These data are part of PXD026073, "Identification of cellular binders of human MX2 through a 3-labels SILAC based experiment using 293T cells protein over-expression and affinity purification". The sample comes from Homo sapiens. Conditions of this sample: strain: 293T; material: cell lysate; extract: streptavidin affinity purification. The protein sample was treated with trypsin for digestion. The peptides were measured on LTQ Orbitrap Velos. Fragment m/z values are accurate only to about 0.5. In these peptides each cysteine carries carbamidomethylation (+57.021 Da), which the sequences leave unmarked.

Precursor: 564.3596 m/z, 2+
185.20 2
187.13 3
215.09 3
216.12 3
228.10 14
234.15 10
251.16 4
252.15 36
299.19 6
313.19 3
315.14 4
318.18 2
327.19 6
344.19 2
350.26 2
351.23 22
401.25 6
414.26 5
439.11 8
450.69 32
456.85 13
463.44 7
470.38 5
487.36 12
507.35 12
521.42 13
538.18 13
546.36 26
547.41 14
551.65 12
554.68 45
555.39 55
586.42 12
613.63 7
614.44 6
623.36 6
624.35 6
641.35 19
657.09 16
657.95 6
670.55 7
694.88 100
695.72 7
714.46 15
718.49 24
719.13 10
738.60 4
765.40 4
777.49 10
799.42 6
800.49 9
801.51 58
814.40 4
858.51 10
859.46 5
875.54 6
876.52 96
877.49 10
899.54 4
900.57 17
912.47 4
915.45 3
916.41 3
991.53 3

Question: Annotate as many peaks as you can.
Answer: b3 at 228.10 | y2-H2O at 234.15 | y2 at 252.15 | a4 at 299.19 | b4 at 327.19 | y3 at 351.23 | y7++ at 401.25 | b5 at 414.26 | y8++ at 450.69 | y4-NH3 at 470.38 | y4 at 487.36 | y9++ at 507.35 | prec-H2O++ at 555.39 | y5 at 586.42 | b7-H2O at 623.36 | b7-NH3 at 624.35 | b7 at 641.35 | y6 at 714.46 | b8 at 777.49 | y7 at 801.51 | b9-H2O at 858.51 | b9 at 876.52 | b9 iso1 at 877.49 | y8 at 900.57

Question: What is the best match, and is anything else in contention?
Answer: GGIVSQVK(+8.01)VPK(+8.01)
Match confidence: confident, 99%